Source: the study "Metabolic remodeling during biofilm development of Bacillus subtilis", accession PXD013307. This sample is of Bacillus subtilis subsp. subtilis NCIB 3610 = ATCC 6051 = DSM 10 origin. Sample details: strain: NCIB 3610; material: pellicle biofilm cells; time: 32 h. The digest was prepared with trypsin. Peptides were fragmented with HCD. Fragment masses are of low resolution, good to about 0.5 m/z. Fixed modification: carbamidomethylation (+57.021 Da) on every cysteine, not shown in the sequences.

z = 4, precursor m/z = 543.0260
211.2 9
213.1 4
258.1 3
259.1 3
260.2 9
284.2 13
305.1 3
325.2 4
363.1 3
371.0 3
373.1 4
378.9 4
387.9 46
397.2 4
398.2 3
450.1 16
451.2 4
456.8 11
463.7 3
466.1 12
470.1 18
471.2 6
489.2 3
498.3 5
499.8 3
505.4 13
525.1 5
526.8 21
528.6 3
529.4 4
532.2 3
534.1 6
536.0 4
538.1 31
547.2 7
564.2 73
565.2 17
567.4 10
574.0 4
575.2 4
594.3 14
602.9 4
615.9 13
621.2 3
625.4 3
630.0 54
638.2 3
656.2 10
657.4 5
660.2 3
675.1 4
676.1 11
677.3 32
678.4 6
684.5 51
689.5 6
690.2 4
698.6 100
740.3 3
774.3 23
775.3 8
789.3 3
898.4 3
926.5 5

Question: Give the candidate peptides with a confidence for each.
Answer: RTPDGEFRDIAHPINSSTR
Reliability: very strong

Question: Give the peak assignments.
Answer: 698.6 b12^2+; 564.2 y5; 630.0 b11^2+; 387.9 y7^2+; 677.3 y6; 774.3 y7; 470.1 b4; 565.2 y5 13C; 450.1 y4; 594.3 b10^2+; 505.4 y13^3+; 466.1 b12^3+; 656.2 b6; 567.4 y15^3+; 471.2 b4 13C; 678.4 y6 13C; 657.4 b6 13C; 451.2 y4 13C; 363.1 y3